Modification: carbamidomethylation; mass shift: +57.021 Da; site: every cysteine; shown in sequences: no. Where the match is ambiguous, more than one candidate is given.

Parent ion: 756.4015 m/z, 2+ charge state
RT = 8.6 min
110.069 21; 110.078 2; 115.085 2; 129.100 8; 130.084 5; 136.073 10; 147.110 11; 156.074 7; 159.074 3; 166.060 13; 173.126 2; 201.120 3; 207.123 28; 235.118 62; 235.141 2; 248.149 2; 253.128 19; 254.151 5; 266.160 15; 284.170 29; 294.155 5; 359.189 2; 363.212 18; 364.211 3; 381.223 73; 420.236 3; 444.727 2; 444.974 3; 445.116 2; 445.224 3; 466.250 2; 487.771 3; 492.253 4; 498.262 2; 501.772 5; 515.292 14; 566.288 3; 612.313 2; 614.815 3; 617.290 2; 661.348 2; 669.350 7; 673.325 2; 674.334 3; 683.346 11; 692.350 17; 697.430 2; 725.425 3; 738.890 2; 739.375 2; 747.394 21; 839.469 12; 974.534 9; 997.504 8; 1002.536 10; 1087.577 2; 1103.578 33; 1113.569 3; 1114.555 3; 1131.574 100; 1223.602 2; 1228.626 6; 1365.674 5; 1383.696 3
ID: ASLSRPLNYEPHK, probability 99%
PTMs: none
Molecular formula: C67H106N20O20
Bonds covered: 9 of 12
Protein: Nucleolar and spindle-associated protein 1 (NUSAP1, Q9BXS6)
Species: Homo sapiens
Neutral mass: 1510.788 Da
Annotated peaks:
ion	m/z
b10+	1131.574
y3+	381.223
internal-PH	235.118
a10+	1103.578
y2+	284.170
internal-PH-CO	207.123
H immonium	110.069
precursor-H2O++	747.394
b7++	363.212
y2-H2O+	266.160
b5+	515.292
b8+	839.469
y1+	147.110
b12++	683.346
Y immonium	136.073
b9+	1002.536
a9+	974.534
y1-H2O+	129.100
y8+	997.504
b11+	1228.626
b9++	501.772
b3-H2O+	254.151
y1-NH3+	130.084
b12+	1365.674
y4-H2O+	492.253
b7+	725.425
b12-H2O++	674.334
b10-H2O+	1113.569
b10-NH3+	1114.555
b10++	566.288
internal-SL	201.120
b8++	420.236
b2+	159.074
b11++	614.815
y10-NH3++	612.313
y10-NH3+	1223.602
internal-PLNYE	617.290
y5+	673.325
a7+	697.430
b5-NH3+	498.262
internal-SL-CO	173.126
b4+	359.189

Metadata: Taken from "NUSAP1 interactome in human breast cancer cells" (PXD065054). The biological source of the sample is Homo sapiens. Conditions of this sample: strain: MDA-MB-231; material: cell lysate; genotype: stable Flag-NUSAP1 expression; health: triple-negative breast cancer; treatment: MG132; dose: 10 µM; time: 6 h; extract: anti-Flag immunoprecipitation. Proteolysis: trypsin. Instrument used: Q Exactive HF. Fragmentation used: HCD.